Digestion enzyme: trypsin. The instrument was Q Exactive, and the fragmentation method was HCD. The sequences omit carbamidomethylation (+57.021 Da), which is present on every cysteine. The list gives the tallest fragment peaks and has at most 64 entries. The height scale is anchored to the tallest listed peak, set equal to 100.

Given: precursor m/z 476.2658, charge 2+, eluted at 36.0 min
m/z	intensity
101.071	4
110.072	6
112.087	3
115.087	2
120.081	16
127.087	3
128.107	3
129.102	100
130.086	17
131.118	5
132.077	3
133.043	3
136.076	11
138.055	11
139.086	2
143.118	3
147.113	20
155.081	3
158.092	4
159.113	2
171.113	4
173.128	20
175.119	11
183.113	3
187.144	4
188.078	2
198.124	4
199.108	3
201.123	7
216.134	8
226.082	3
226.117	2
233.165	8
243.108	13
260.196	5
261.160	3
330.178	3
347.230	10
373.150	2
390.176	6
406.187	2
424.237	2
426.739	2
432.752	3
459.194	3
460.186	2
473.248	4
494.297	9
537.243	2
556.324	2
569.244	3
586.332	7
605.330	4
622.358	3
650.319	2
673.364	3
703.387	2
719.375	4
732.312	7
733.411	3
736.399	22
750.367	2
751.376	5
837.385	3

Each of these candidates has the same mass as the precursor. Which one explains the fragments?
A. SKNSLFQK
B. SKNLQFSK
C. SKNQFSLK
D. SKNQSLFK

(C)
The counts of b and y ions that match are 6 for A, 6 for B, 9 for C and 7 for D.

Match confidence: very high, 99%
Assignments:
101.071	Imm-Q
120.081	Imm-F
129.102	y1-H2O+
130.086	y1-NH3+
147.113	y1+
198.124	b2-H2O+
199.108	b2-NH3+
216.134	b2+
260.196	y2+
330.178	b3+
347.230	y3+
390.176	internal NQF
424.237	y7-NH3++
432.752	y7++
494.297	y4+
605.330	y5-NH3+
622.358	y5+
719.375	y6-NH3+
736.399	y6+